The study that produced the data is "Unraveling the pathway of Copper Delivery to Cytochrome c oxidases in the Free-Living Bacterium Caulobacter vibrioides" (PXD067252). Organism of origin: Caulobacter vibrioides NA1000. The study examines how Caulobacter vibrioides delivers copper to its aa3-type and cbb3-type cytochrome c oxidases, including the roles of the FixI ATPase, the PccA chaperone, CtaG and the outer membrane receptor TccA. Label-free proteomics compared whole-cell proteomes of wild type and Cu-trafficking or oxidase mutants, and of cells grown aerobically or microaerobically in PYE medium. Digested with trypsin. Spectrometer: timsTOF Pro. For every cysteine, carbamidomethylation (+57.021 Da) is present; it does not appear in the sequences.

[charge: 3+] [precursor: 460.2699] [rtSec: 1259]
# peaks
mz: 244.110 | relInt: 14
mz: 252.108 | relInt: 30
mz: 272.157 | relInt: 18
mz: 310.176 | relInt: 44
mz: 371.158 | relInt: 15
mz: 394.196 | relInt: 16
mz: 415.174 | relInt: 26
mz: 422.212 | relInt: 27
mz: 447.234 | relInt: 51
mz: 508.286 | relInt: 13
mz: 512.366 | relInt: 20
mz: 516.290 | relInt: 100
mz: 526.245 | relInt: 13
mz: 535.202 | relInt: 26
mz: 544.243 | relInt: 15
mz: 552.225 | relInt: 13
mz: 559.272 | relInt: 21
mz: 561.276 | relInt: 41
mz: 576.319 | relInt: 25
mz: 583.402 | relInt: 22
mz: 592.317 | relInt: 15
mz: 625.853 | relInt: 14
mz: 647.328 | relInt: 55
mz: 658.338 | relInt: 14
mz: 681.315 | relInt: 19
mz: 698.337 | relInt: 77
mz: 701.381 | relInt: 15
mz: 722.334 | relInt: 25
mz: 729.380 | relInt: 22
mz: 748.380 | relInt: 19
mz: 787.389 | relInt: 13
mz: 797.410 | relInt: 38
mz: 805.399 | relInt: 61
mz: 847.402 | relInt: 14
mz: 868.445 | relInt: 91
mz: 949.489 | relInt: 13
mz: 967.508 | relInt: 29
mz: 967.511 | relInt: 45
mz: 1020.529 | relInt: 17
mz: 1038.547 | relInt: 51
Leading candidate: KVLAVAVHNHYK (prob. 99%)
Modified residues: none | Precursor mass error: -0.2 ppm | Intensity explained: 48% | Bond coverage: 10 of 11 | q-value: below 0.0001 | Protein's organism: Caulobacter vibrioides | Residues whose order the peaks leave open: Y11-K12
Marked peaks:
252.108,internal HN
310.176,y2
415.174,internal NHY
422.212,internal AVHN
447.234,y3
561.276,y4
576.319,y10²⁺
625.853,y11²⁺
681.315,y5-NH3
698.337,y5
797.410,y6
868.445,y7
967.511,y8
1038.547,y9
Further peaks fit a co-eluting peptide: IGTMGVNAR/2 at m/z 459.74, with y5 516.290, y6 647.328, y7 748.380, y8 805.399